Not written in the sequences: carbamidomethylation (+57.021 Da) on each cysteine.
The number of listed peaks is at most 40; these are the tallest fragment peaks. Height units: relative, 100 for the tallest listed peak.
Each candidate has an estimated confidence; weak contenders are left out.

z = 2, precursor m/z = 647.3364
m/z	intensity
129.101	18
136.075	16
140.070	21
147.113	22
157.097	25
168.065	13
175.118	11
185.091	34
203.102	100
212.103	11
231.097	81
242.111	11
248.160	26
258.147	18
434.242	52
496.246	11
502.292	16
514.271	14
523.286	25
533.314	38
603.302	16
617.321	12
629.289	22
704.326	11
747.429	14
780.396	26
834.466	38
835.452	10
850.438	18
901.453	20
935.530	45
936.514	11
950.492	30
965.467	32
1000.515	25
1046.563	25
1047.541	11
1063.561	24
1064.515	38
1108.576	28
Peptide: TEQTSTIVWTK (99%)
Modifications: none; Chemical formula: C57H92N14O20; Calculated mass: 1292.6612 Da; Error: -2.3 ppm; Intensity explained: 50%; Cleavages seen: 8 of 10; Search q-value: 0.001; Residues the ladder does not order: T1-E2, T6-I7
Peak identities: y1-H2O = 129.10, y1 = 147.11, a2 = 203.10, b2 = 231.10, y2 = 248.16, y3 = 434.24, y9-H2O^2 = 523.29, y4 = 533.31, y6 = 747.43, y7 = 834.47, y8 = 935.53, y9-NH3 = 1046.56, y9 = 1063.56

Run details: The digest was prepared with trypsin. Instrument used: LTQ Orbitrap.